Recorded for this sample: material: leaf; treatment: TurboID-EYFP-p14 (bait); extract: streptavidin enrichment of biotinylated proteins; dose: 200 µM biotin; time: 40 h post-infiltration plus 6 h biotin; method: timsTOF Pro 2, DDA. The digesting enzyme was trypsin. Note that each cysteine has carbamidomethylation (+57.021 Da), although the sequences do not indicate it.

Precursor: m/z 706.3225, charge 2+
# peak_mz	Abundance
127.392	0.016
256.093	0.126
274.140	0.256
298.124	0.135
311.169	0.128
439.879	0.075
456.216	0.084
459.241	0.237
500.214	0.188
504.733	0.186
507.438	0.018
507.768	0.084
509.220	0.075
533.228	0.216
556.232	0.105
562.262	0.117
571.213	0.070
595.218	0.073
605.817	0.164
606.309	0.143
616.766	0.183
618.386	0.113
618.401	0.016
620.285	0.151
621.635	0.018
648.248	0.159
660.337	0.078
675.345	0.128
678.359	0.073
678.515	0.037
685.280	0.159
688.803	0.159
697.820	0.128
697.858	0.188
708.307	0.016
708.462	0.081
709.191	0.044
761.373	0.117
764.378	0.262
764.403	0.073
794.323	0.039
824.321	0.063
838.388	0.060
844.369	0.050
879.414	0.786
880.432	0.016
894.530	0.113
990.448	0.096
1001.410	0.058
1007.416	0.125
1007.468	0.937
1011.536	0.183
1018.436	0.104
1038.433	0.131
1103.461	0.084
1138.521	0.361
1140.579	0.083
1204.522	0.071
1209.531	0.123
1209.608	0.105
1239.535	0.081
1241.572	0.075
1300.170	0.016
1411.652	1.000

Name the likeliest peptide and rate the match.
* TATMQDSAFHFR | 0.99

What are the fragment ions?
274.140: b3 | 459.241: y3 | 606.309: y4 | 620.285: y10(2+) | 660.337: y5-NH3 | 697.820: precursor-NH3(2+) | 764.378: y6 | 879.414: y7 | 990.448: y8-NH3 | 1007.468: y8 | 1138.521: y9 | 1239.535: y10

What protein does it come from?
Vesicle-associated membrane protein 714 isoform X1 (LOC104237012, A0A1U7XR09, Nicotiana sylvestris), residues 162 to 173 (not unique: other genes encoding it, 2).

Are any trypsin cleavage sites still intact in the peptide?
No missed cleavages.